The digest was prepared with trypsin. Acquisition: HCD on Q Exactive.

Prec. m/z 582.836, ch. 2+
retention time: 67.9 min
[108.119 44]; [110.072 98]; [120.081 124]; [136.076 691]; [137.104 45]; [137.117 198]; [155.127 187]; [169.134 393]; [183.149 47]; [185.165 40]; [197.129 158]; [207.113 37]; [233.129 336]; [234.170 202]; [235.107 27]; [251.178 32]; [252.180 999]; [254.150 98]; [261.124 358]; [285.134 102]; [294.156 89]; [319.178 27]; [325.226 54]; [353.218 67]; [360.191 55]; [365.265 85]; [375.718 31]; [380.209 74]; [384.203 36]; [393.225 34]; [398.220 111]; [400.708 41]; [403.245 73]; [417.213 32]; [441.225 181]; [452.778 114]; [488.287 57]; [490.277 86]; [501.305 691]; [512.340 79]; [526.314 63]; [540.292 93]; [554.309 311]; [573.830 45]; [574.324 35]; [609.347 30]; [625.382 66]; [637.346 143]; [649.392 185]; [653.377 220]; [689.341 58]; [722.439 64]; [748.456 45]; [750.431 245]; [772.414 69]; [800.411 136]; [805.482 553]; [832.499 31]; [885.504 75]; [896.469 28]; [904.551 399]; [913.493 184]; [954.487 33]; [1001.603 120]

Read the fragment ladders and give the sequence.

The precursor, m/z 582.836 with charge state 2+, has neutral mass 1163.657 Da.

The y series is read from the C-terminus and starts from water plus a proton (19.018):
y1 155.127: +136.109 = K(+8.01)
y2 252.180: +97.053 = P
y3 365.265: +113.085 = L/I
y5 649.392: +284.127 = a gap (could be F + H, in either order)
y6 748.456: +99.064 = V
y7 805.482: +57.026 = G
y8 904.551: +99.069 = V
y9 1001.603: +97.052 = P
What remains between the final y ion and the whole peptide (MH+)? 163.06 = Y

b series read N-terminus first; origin at a proton (1.007):
b2 261.124: +260.117 = a gap (could be L/I + M(+15.99), or P + Y, in either order)
b3 360.191: +99.067 = V
b4 417.213: +57.022 = G
b 800.411: +383.198 = residues not identified by this step
b 913.493: +113.082 = L/I
From the final b ion to the whole peptide (MH+ minus water): 233.16 = residues not identified by this step

Reading, N- to C-terminus: YPVGV<gap 284.127>LPK[+8.0142] (unresolved stretches are given as masses). Read L as L or I.

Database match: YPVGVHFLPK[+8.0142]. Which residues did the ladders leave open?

HF weighs 284.127, for the gap of 284.127.
Whole peptide: calculated 1163.658 Da, measured 1163.657.

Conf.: 99%
Marked peaks: 110.072 H immonium, 120.081 F immonium, 136.076 Y immonium, 137.117 y1-H2O, 155.127 y1, 169.134 internal PV-CO, 197.129 internal PV, 233.129 a2, 234.170 y2-H2O, 252.180 y2, 254.150 internal PVG, 261.124 b2, 285.134 internal HF, 294.156 internal GVH, 353.218 internal PVGV, 360.191 b3, 365.265 y3, 384.203 internal VHF, 393.225 internal VGVH, 398.220 internal HFL, 400.708 b7++, 403.245 y7++, 417.213 b4, 441.225 internal GVHF, 452.778 y8++, 490.277 internal PVGVH, 501.305 y9++, 573.830 prec-H2O++, 574.324 prec-NH3++, 637.346 internal PVGVHF, 649.392 y5, 748.456 y6, 772.414 a7, 800.411 b7, 805.482 y7, 885.504 a8, 904.551 y8, 913.493 b8, 1001.603 y9